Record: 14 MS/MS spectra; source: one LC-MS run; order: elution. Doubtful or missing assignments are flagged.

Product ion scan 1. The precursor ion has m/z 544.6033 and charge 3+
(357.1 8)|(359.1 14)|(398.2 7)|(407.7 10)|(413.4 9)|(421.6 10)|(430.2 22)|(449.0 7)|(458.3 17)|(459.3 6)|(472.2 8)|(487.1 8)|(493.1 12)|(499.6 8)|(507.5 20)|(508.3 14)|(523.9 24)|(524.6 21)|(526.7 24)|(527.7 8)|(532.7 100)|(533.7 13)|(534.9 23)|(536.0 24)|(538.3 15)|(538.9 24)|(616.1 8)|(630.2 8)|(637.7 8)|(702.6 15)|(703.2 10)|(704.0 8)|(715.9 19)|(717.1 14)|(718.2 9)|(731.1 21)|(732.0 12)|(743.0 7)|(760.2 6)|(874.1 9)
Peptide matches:
* TM[Oxidation]DHAELTTEQVLK | probable, 90%
Identified fragments:
(357.1 8) [unknown]|(359.1 14) [y3 or y6^2]|(398.2 7) [unknown]|(407.7 10) [b7^2]|(413.4 9) [unknown]|(421.6 10) [unknown]|(430.2 22) [unknown]|(449.0 7) [unknown]|(458.3 17) [b8^2]|(459.3 6) [unknown]|(472.2 8) [unknown]|(487.1 8) [unknown]|(493.1 12) [unknown]|(499.6 8) [b9-H2O^2]|(507.5 20) [unknown]|(508.3 14) [unknown]|(523.9 24) [unknown]|(524.6 21) [unknown]|(526.7 24) [unknown]|(527.7 8) [unknown]|(532.7 100) [unknown]|(533.7 13) [unknown]|(534.9 23) [unknown]|(536.0 24) [unknown]|(538.3 15) [unknown]|(538.9 24) [prec-H2O^3]|(616.1 8) [unknown]|(630.2 8) [unknown]|(637.7 8) [unknown]|(702.6 15) [unknown]|(703.2 10) [unknown]|(704.0 8) [unknown]|(715.9 19) [unknown]|(717.1 14) [unknown]|(718.2 9) [unknown]|(731.1 21) [unknown]|(732.0 12) [unknown]|(743.0 7) [unknown]|(760.2 6) [unknown]|(874.1 9) [unknown]

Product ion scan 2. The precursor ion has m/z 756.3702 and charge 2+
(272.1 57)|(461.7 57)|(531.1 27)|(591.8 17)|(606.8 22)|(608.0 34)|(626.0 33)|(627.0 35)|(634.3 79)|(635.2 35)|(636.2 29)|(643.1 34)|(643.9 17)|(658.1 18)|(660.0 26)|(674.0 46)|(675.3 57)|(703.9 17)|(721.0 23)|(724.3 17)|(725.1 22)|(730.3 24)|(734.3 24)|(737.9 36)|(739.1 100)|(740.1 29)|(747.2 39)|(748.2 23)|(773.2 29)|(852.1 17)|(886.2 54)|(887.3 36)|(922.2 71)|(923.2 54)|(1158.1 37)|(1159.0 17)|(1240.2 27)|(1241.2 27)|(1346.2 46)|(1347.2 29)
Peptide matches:
* EDPQGVLLESGDPR | probable, 90%
Identified fragments:
(272.1 57) [y2]|(461.7 57) [unknown]|(531.1 27) [y5]|(591.8 17) [unknown]|(606.8 22) [unknown]|(608.0 34) [b6-H2O]|(626.0 33) [b6]|(627.0 35) [unknown]|(634.3 79) [y12^2]|(635.2 35) [unknown]|(636.2 29) [unknown]|(643.1 34) [unknown]|(643.9 17) [unknown]|(658.1 18) [unknown]|(660.0 26) [y6]|(674.0 46) [unknown]|(675.3 57) [unknown]|(703.9 17) [unknown]|(721.0 23) [b7-H2O]|(724.3 17) [unknown]|(725.1 22) [unknown]|(730.3 24) [unknown]|(734.3 24) [unknown]|(737.9 36) [unknown]|(739.1 100) [b7]|(740.1 29) [b7 13C]|(747.2 39) [prec-H2O^2]|(748.2 23) [unknown]|(773.2 29) [y7]|(852.1 17) [b8]|(886.2 54) [y8]|(887.3 36) [y8 13C]|(922.2 71) [unknown]|(923.2 54) [unknown]|(1158.1 37) [unknown]|(1159.0 17) [unknown]|(1240.2 27) [b12]|(1241.2 27) [unknown]|(1346.2 46) [unknown]|(1347.2 29) [unknown]

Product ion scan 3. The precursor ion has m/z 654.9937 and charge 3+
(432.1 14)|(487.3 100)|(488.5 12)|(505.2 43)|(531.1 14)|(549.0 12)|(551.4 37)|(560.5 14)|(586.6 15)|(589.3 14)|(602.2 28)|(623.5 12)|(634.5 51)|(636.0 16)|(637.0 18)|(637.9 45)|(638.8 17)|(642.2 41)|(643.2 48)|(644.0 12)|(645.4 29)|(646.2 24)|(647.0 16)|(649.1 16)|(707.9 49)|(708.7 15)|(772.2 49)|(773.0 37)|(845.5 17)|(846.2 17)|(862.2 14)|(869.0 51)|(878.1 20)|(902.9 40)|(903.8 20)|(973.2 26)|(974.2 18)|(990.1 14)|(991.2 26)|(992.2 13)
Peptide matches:
* GTNFEIEAKPEDTVADVK | confident, 99%
Identified fragments:
(432.1 14) [y4]|(487.3 100) [y9^2]|(488.5 12) [unknown]|(505.2 43) [unknown]|(531.1 14) [y5 or b5-H2O]|(549.0 12) [unknown]|(551.4 37) [y10^2]|(560.5 14) [unknown]|(586.6 15) [unknown]|(589.3 14) [unknown]|(602.2 28) [unknown]|(623.5 12) [unknown]|(634.5 51) [unknown]|(636.0 16) [unknown]|(637.0 18) [unknown]|(637.9 45) [unknown]|(638.8 17) [unknown]|(642.2 41) [unknown]|(643.2 48) [unknown]|(644.0 12) [unknown]|(645.4 29) [unknown]|(646.2 24) [unknown]|(647.0 16) [unknown]|(649.1 16) [prec-H2O^3]|(707.9 49) [y13^2]|(708.7 15) [unknown]|(772.2 49) [y14^2]|(773.0 37) [unknown]|(845.5 17) [unknown]|(846.2 17) [y15^2]|(862.2 14) [unknown]|(869.0 51) [unknown]|(878.1 20) [unknown]|(902.9 40) [y16^2]|(903.8 20) [unknown]|(973.2 26) [unknown]|(974.2 18) [unknown]|(990.1 14) [unknown]|(991.2 26) [unknown]|(992.2 13) [unknown]

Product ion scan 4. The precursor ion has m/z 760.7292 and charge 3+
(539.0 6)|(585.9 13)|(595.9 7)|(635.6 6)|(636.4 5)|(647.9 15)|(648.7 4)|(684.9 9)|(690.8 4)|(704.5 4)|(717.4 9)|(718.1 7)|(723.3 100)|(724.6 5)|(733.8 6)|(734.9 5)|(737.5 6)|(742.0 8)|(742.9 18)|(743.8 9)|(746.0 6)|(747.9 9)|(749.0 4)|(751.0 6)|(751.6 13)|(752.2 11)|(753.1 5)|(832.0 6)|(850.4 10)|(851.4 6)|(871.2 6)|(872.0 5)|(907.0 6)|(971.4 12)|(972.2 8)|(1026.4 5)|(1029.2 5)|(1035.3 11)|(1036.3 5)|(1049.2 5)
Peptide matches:
* IPQEITDALEPIKDNEEAVR | probable, 90%
Identified fragments:
(539.0 6) [unknown]|(585.9 13) [y10^2]|(595.9 7) [unknown]|(635.6 6) [unknown]|(636.4 5) [unknown]|(647.9 15) [unknown]|(648.7 4) [unknown]|(684.9 9) [unknown]|(690.8 4) [unknown]|(704.5 4) [unknown]|(717.4 9) [y6]|(718.1 7) [unknown]|(723.3 100) [y19^3]|(724.6 5) [unknown]|(733.8 6) [unknown]|(734.9 5) [unknown]|(737.5 6) [unknown]|(742.0 8) [unknown]|(742.9 18) [y13^2]|(743.8 9) [unknown]|(746.0 6) [unknown]|(747.9 9) [unknown]|(749.0 4) [unknown]|(751.0 6) [unknown]|(751.6 13) [unknown]|(752.2 11) [unknown]|(753.1 5) [unknown]|(832.0 6) [unknown]|(850.4 10) [y15^2 or b8-H2O]|(851.4 6) [unknown]|(871.2 6) [unknown]|(872.0 5) [unknown]|(907.0 6) [y16^2]|(971.4 12) [y17^2]|(972.2 8) [unknown]|(1026.4 5) [unknown]|(1029.2 5) [unknown]|(1035.3 11) [y18^2]|(1036.3 5) [unknown]|(1049.2 5) [unknown]

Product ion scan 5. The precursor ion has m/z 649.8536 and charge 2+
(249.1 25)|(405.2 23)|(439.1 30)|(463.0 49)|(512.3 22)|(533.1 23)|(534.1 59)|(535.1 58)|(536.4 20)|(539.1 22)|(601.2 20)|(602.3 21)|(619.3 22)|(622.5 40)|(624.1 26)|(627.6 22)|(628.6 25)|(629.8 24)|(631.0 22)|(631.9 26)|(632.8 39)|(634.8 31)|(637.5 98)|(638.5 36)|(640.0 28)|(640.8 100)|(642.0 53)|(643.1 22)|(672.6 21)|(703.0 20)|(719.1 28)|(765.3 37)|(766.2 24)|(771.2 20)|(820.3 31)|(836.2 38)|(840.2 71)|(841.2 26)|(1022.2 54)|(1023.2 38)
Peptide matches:
* YIDFLLATASGK | probable, 90%
Identified fragments:
(249.1 25) [a2]|(405.2 23) [unknown]|(439.1 30) [unknown]|(463.0 49) [y5]|(512.3 22) [unknown]|(533.1 23) [unknown]|(534.1 59) [y6]|(535.1 58) [unknown]|(536.4 20) [unknown]|(539.1 22) [b4]|(601.2 20) [unknown]|(602.3 21) [unknown]|(619.3 22) [unknown]|(622.5 40) [unknown]|(624.1 26) [a5]|(627.6 22) [unknown]|(628.6 25) [unknown]|(629.8 24) [unknown]|(631.0 22) [unknown]|(631.9 26) [unknown]|(632.8 39) [unknown]|(634.8 31) [unknown]|(637.5 98) [unknown]|(638.5 36) [unknown]|(640.0 28) [unknown]|(640.8 100) [prec-H2O^2]|(642.0 53) [unknown]|(643.1 22) [unknown]|(672.6 21) [unknown]|(703.0 20) [unknown]|(719.1 28) [unknown]|(765.3 37) [b6]|(766.2 24) [unknown]|(771.2 20) [unknown]|(820.3 31) [unknown]|(836.2 38) [b7]|(840.2 71) [unknown]|(841.2 26) [unknown]|(1022.2 54) [y10]|(1023.2 38) [y10 13C]

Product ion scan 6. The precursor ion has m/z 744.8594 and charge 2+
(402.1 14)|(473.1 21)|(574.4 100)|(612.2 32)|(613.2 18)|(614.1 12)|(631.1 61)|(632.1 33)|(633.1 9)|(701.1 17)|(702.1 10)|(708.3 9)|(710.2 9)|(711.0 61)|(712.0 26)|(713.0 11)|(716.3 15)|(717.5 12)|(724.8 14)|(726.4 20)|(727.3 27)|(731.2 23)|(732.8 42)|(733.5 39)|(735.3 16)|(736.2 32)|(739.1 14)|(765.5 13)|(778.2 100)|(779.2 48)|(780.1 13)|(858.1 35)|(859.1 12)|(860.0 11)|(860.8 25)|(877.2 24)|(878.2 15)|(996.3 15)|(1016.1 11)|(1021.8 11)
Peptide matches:
* FDYDAVFGTALNR | confident, 99%
Identified fragments:
(402.1 14) [y3]|(473.1 21) [y4]|(574.4 100) [unknown]|(612.2 32) [b5]|(613.2 18) [unknown]|(614.1 12) [unknown]|(631.1 61) [y6]|(632.1 33) [y6 13C]|(633.1 9) [unknown]|(701.1 17) [unknown]|(702.1 10) [unknown]|(708.3 9) [unknown]|(710.2 9) [unknown]|(711.0 61) [b6]|(712.0 26) [b6 13C]|(713.0 11) [unknown]|(716.3 15) [unknown]|(717.5 12) [unknown]|(724.8 14) [unknown]|(726.4 20) [unknown]|(727.3 27) [unknown]|(731.2 23) [unknown]|(732.8 42) [unknown]|(733.5 39) [unknown]|(735.3 16) [unknown]|(736.2 32) [unknown]|(739.1 14) [unknown]|(765.5 13) [unknown]|(778.2 100) [y7]|(779.2 48) [y7 13C]|(780.1 13) [unknown]|(858.1 35) [b7]|(859.1 12) [b7 13C]|(860.0 11) [unknown]|(860.8 25) [unknown]|(877.2 24) [y8]|(878.2 15) [y8 13C]|(996.3 15) [unknown]|(1016.1 11) [b9]|(1021.8 11) [unknown]

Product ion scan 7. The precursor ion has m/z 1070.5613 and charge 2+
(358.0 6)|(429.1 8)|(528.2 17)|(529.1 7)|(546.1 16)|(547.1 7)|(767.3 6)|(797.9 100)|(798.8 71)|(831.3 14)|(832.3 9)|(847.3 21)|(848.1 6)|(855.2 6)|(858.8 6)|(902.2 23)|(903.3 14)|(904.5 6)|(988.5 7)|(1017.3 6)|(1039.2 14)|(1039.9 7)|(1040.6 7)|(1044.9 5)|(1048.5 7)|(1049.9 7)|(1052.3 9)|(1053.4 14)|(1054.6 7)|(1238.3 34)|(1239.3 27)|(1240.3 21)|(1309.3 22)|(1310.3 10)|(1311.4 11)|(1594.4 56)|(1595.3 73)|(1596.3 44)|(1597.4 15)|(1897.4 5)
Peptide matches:
* SVLFVPGMAPLNNEDVVNPK | probable, 90%
Identified fragments:
(358.0 6) [y3]|(429.1 8) [b4-H2O]|(528.2 17) [b5-H2O]|(529.1 7) [b5-H2O 13C]|(546.1 16) [b5]|(547.1 7) [b5 13C]|(767.3 6) [unknown]|(797.9 100) [y15^2]|(798.8 71) [unknown]|(831.3 14) [b8]|(832.3 9) [b8 13C]|(847.3 21) [y16^2]|(848.1 6) [unknown]|(855.2 6) [unknown]|(858.8 6) [unknown]|(902.2 23) [b9]|(903.3 14) [b9 13C]|(904.5 6) [unknown]|(988.5 7) [unknown]|(1017.3 6) [unknown]|(1039.2 14) [unknown]|(1039.9 7) [unknown]|(1040.6 7) [unknown]|(1044.9 5) [unknown]|(1048.5 7) [unknown]|(1049.9 7) [unknown]|(1052.3 9) [unknown]|(1053.4 14) [unknown]|(1054.6 7) [unknown]|(1238.3 34) [y11]|(1239.3 27) [y11 13C]|(1240.3 21) [unknown]|(1309.3 22) [y12]|(1310.3 10) [y12 13C]|(1311.4 11) [unknown]|(1594.4 56) [y15]|(1595.3 73) [unknown]|(1596.3 44) [unknown]|(1597.4 15) [unknown]|(1897.4 5) [unknown]

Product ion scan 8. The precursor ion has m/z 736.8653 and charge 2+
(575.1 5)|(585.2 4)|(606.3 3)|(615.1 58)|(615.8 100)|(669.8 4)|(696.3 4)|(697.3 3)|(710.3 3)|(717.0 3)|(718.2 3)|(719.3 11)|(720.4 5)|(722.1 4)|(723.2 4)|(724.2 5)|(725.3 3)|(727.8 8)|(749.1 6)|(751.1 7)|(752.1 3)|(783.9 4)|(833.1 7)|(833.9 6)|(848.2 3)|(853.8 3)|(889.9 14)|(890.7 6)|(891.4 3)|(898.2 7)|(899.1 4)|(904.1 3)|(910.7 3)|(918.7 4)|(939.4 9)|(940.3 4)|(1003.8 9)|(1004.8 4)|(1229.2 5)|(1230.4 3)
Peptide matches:
* GWPSFFPAYSVSK | probable, 90%
Identified fragments:
(575.1 5) [b5]|(585.2 4) [unknown]|(606.3 3) [unknown]|(615.1 58) [unknown]|(615.8 100) [y11^2]|(669.8 4) [unknown]|(696.3 4) [unknown]|(697.3 3) [unknown]|(710.3 3) [unknown]|(717.0 3) [unknown]|(718.2 3) [unknown]|(719.3 11) [unknown]|(720.4 5) [unknown]|(722.1 4) [b6]|(723.2 4) [unknown]|(724.2 5) [unknown]|(725.3 3) [unknown]|(727.8 8) [unknown]|(749.1 6) [unknown]|(751.1 7) [y7]|(752.1 3) [y7 13C]|(783.9 4) [unknown]|(833.1 7) [unknown]|(833.9 6) [unknown]|(848.2 3) [unknown]|(853.8 3) [unknown]|(889.9 14) [b8]|(890.7 6) [b8 13C]|(891.4 3) [unknown]|(898.2 7) [y8]|(899.1 4) [y8 13C]|(904.1 3) [unknown]|(910.7 3) [unknown]|(918.7 4) [unknown]|(939.4 9) [unknown]|(940.3 4) [unknown]|(1003.8 9) [unknown]|(1004.8 4) [unknown]|(1229.2 5) [y11]|(1230.4 3) [y11 13C]

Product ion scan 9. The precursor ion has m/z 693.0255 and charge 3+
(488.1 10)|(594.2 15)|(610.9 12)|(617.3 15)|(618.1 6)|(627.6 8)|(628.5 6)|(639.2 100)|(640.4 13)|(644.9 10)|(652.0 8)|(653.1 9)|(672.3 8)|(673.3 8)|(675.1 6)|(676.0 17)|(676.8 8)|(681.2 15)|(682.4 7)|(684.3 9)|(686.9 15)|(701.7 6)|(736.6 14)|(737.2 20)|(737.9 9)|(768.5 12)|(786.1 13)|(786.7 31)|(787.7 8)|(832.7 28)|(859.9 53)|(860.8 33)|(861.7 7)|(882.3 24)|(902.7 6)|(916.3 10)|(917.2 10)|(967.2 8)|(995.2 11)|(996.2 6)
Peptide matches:
* SGTLFVVADYGHLDLLNDK | confident, 99%
Identified fragments:
(488.1 10) [unknown]|(594.2 15) [y10^2]|(610.9 12) [unknown]|(617.3 15) [unknown]|(618.1 6) [unknown]|(627.6 8) [unknown]|(628.5 6) [unknown]|(639.2 100) [unknown]|(640.4 13) [unknown]|(644.9 10) [unknown]|(652.0 8) [y11^2]|(653.1 9) [unknown]|(672.3 8) [unknown]|(673.3 8) [unknown]|(675.1 6) [unknown]|(676.0 17) [unknown]|(676.8 8) [unknown]|(681.2 15) [b13^2]|(682.4 7) [unknown]|(684.3 9) [unknown]|(686.9 15) [unknown]|(701.7 6) [unknown]|(736.6 14) [unknown]|(737.2 20) [y13^2]|(737.9 9) [unknown]|(768.5 12) [unknown]|(786.1 13) [unknown]|(786.7 31) [y14^2]|(787.7 8) [unknown]|(832.7 28) [unknown]|(859.9 53) [y15^2]|(860.8 33) [unknown]|(861.7 7) [unknown]|(882.3 24) [unknown]|(902.7 6) [unknown]|(916.3 10) [unknown]|(917.2 10) [unknown]|(967.2 8) [y17^2]|(995.2 11) [unknown]|(996.2 6) [unknown]

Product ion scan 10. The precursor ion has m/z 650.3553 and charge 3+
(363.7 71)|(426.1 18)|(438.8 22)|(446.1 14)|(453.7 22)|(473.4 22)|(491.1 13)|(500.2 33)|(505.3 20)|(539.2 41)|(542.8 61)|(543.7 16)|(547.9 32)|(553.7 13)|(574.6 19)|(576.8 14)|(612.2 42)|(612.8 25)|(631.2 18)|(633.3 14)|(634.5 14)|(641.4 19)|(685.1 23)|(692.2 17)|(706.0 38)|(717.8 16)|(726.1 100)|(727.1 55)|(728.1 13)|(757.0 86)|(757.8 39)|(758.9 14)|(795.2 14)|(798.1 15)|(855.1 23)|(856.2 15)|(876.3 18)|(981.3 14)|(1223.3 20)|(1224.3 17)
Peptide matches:
* LNVVLGGAAWLEPEPIDR | probable, 90%
Identified fragments:
(363.7 71) [y6^2]|(426.1 18) [b4]|(438.8 22) [unknown]|(446.1 14) [unknown]|(453.7 22) [unknown]|(473.4 22) [unknown]|(491.1 13) [b10^2]|(500.2 33) [y4]|(505.3 20) [unknown]|(539.2 41) [b5]|(542.8 61) [unknown]|(543.7 16) [unknown]|(547.9 32) [b11^2]|(553.7 13) [unknown]|(574.6 19) [unknown]|(576.8 14) [unknown]|(612.2 42) [b12^2]|(612.8 25) [unknown]|(631.2 18) [unknown]|(633.3 14) [unknown]|(634.5 14) [unknown]|(641.4 19) [unknown]|(685.1 23) [unknown]|(692.2 17) [unknown]|(706.0 38) [y13^2]|(717.8 16) [unknown]|(726.1 100) [y6]|(727.1 55) [y6 13C]|(728.1 13) [unknown]|(757.0 86) [unknown]|(757.8 39) [unknown]|(758.9 14) [unknown]|(795.2 14) [b9]|(798.1 15) [unknown]|(855.1 23) [y7]|(856.2 15) [y7 13C]|(876.3 18) [unknown]|(981.3 14) [b10]|(1223.3 20) [unknown]|(1224.3 17) [unknown]

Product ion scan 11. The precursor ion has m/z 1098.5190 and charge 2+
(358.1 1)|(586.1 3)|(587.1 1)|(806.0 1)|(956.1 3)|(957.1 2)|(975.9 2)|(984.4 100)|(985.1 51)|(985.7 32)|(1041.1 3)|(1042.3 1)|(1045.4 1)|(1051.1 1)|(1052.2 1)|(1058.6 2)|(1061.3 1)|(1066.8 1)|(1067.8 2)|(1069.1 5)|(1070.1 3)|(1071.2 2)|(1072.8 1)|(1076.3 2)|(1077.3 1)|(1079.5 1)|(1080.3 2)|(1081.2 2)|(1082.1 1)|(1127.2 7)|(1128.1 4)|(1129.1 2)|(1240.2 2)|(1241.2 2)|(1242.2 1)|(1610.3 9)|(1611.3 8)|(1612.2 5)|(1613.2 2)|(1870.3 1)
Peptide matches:
* DLPPYPSWLPEEEAAYYR | probable, 90%
Identified fragments:
(358.1 1) [unknown]|(586.1 3) [b5]|(587.1 1) [b5 13C]|(806.0 1) [unknown]|(956.1 3) [b8]|(957.1 2) [b8 13C]|(975.9 2) [unknown]|(984.4 100) [y16^2]|(985.1 51) [unknown]|(985.7 32) [unknown]|(1041.1 3) [unknown]|(1042.3 1) [unknown]|(1045.4 1) [unknown]|(1051.1 1) [unknown]|(1052.2 1) [unknown]|(1058.6 2) [unknown]|(1061.3 1) [unknown]|(1066.8 1) [unknown]|(1067.8 2) [unknown]|(1069.1 5) [b9]|(1070.1 3) [b9 13C]|(1071.2 2) [unknown]|(1072.8 1) [unknown]|(1076.3 2) [unknown]|(1077.3 1) [unknown]|(1079.5 1) [unknown]|(1080.3 2) [unknown]|(1081.2 2) [unknown]|(1082.1 1) [unknown]|(1127.2 7) [y9]|(1128.1 4) [y9 13C]|(1129.1 2) [unknown]|(1240.2 2) [y10]|(1241.2 2) [y10 13C]|(1242.2 1) [unknown]|(1610.3 9) [y13]|(1611.3 8) [y13 13C]|(1612.2 5) [unknown]|(1613.2 2) [unknown]|(1870.3 1) [unknown]

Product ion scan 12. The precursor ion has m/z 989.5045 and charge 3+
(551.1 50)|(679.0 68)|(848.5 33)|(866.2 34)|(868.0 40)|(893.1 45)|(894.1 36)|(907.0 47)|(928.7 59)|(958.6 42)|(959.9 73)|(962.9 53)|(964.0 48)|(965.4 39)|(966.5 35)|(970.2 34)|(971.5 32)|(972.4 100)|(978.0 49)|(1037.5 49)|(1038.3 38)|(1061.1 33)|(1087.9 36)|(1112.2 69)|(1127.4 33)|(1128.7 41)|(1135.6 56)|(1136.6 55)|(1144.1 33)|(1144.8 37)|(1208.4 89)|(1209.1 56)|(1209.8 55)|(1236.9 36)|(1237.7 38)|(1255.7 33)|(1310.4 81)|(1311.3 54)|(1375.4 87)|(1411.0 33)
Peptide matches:
* VHLDYLDAGANIIASASYQATIQGFEAK | probable, 90%
Identified fragments:
(551.1 50) [y5]|(679.0 68) [y6]|(848.5 33) [unknown]|(866.2 34) [unknown]|(868.0 40) [unknown]|(893.1 45) [y8]|(894.1 36) [unknown]|(907.0 47) [unknown]|(928.7 59) [unknown]|(958.6 42) [unknown]|(959.9 73) [unknown]|(962.9 53) [unknown]|(964.0 48) [unknown]|(965.4 39) [unknown]|(966.5 35) [unknown]|(970.2 34) [unknown]|(971.5 32) [unknown]|(972.4 100) [unknown]|(978.0 49) [unknown]|(1037.5 49) [b20^2]|(1038.3 38) [unknown]|(1061.1 33) [unknown]|(1087.9 36) [b21^2]|(1112.2 69) [unknown]|(1127.4 33) [unknown]|(1128.7 41) [unknown]|(1135.6 56) [unknown]|(1136.6 55) [unknown]|(1144.1 33) [unknown]|(1144.8 37) [b22^2]|(1208.4 89) [b23^2]|(1209.1 56) [unknown]|(1209.8 55) [unknown]|(1236.9 36) [b24^2]|(1237.7 38) [unknown]|(1255.7 33) [unknown]|(1310.4 81) [b25^2]|(1311.3 54) [unknown]|(1375.4 87) [b26^2]|(1411.0 33) [b27^2]

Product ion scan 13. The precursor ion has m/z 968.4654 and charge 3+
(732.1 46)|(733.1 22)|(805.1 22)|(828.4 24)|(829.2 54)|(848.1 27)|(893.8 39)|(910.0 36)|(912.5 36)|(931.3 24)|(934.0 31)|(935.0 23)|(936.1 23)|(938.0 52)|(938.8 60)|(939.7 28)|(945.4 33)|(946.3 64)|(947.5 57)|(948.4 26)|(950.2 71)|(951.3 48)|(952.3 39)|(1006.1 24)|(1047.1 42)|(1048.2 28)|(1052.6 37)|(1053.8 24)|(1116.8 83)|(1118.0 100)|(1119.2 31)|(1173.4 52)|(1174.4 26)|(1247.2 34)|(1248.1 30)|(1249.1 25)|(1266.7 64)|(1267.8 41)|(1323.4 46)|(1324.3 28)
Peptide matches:
* SQQSVMEASGLEPLLTNLASDPDMDVR | possible, 60%
* something else | possible, 40%
Identified fragments:
(732.1 46) [y6]|(733.1 22) [y6 13C]|(805.1 22) [unknown]|(828.4 24) [y15^2]|(829.2 54) [unknown]|(848.1 27) [unknown]|(893.8 39) [y16^2 or b17^2]|(910.0 36) [unknown]|(912.5 36) [unknown]|(931.3 24) [unknown]|(934.0 31) [y8]|(935.0 23) [y8 13C]|(936.1 23) [unknown]|(938.0 52) [unknown]|(938.8 60) [unknown]|(939.7 28) [unknown]|(945.4 33) [unknown]|(946.3 64) [unknown]|(947.5 57) [unknown]|(948.4 26) [unknown]|(950.2 71) [y17^2 or b18^2]|(951.3 48) [unknown]|(952.3 39) [unknown]|(1006.1 24) [unknown]|(1047.1 42) [unknown]|(1048.2 28) [unknown]|(1052.6 37) [unknown]|(1053.8 24) [unknown]|(1116.8 83) [unknown]|(1118.0 100) [unknown]|(1119.2 31) [unknown]|(1173.4 52) [unknown]|(1174.4 26) [unknown]|(1247.2 34) [b12]|(1248.1 30) [b12 13C]|(1249.1 25) [unknown]|(1266.7 64) [unknown]|(1267.8 41) [unknown]|(1323.4 46) [unknown]|(1324.3 28) [unknown]

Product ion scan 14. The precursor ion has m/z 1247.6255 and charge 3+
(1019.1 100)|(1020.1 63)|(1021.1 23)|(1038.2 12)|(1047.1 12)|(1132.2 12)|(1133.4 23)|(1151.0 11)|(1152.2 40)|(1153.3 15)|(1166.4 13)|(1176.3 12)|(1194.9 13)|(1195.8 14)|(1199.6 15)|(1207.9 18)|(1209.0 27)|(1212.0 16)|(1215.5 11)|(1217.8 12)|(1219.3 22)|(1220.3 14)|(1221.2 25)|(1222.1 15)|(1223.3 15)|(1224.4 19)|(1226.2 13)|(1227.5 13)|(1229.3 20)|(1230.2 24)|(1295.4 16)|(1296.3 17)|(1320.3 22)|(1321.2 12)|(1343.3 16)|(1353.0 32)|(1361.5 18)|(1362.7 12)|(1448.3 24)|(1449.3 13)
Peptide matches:
* IKPEEAVEAAISSLPDEVVDTVGATSLPSEDTVSER | probable, 90%
Identified fragments:
(1019.1 100) [y9]|(1020.1 63) [y9 13C]|(1021.1 23) [unknown]|(1038.2 12) [b10]|(1047.1 12) [b20^2]|(1132.2 12) [y10]|(1133.4 23) [unknown]|(1151.0 11) [unknown]|(1152.2 40) [y22^2]|(1153.3 15) [unknown]|(1166.4 13) [unknown]|(1176.3 12) [unknown]|(1194.9 13) [unknown]|(1195.8 14) [unknown]|(1199.6 15) [unknown]|(1207.9 18) [unknown]|(1209.0 27) [unknown]|(1212.0 16) [unknown]|(1215.5 11) [unknown]|(1217.8 12) [unknown]|(1219.3 22) [y11]|(1220.3 14) [y11 13C]|(1221.2 25) [unknown]|(1222.1 15) [unknown]|(1223.3 15) [unknown]|(1224.4 19) [unknown]|(1226.2 13) [unknown]|(1227.5 13) [unknown]|(1229.3 20) [unknown]|(1230.2 24) [unknown]|(1295.4 16) [y25^2]|(1296.3 17) [unknown]|(1320.3 22) [y12]|(1321.2 12) [y12 13C]|(1343.3 16) [unknown]|(1353.0 32) [b27-H2O^2 or b27-NH3^2]|(1361.5 18) [b27^2]|(1362.7 12) [unknown]|(1448.3 24) [y14]|(1449.3 13) [y14 13C]

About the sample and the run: The proteins underwent trypsin digestion. Tandem mass spectra were obtained by CID. Fragment tolerance: 0.5 m/z.